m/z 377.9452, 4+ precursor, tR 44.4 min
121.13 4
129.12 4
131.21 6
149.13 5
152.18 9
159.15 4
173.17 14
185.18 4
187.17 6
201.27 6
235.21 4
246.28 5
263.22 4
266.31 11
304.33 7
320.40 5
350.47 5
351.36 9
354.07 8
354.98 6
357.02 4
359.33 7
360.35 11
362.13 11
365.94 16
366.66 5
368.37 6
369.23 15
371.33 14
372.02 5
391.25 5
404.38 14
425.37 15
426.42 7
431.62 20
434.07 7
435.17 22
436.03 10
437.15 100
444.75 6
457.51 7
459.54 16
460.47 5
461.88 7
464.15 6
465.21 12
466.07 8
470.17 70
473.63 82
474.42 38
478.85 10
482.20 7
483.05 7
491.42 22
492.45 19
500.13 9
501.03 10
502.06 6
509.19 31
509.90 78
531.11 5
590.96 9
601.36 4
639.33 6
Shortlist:
- TVKEEDFELDRK, good, 95%
Mods: none | Calculated mass: 1507.7518 Da | Precursor error: -0.1 ppm | Cleavages seen: 8 of 11 | From protein: Protein translocase subunit SecA 2 (secA2, Q183M9) | Protein's organism: Clostridioides difficile | Neutral mass: 1507.752 Da
Fragment annotation: 152.18 -> y2(2+); 266.31 -> y4(2+); 404.38 -> y6(2+); 461.88 -> y7(2+); 590.96 -> y9(2+); 437.15 -> y10(3+); 470.17 -> y11(3+); 201.27 -> b2; 425.37 -> b7(2+); 173.17 -> a2

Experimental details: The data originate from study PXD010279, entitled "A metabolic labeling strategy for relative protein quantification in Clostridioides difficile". Sample from Clostridioides difficile 630. The sample: strain: 630Δerm; material: cells; extract: cytosolic protein fraction; medium: brain heart infusion (BHI) complex medium; time: late exponential phase; internal standard: 15N-labelled cells grown on 15N-CDCM. Digestion: trypsin. Instrument used: LTQ Orbitrap Velos. Fragmentation used: CID. Fragments were measured at unit resolution, so match them within 0.5 m/z.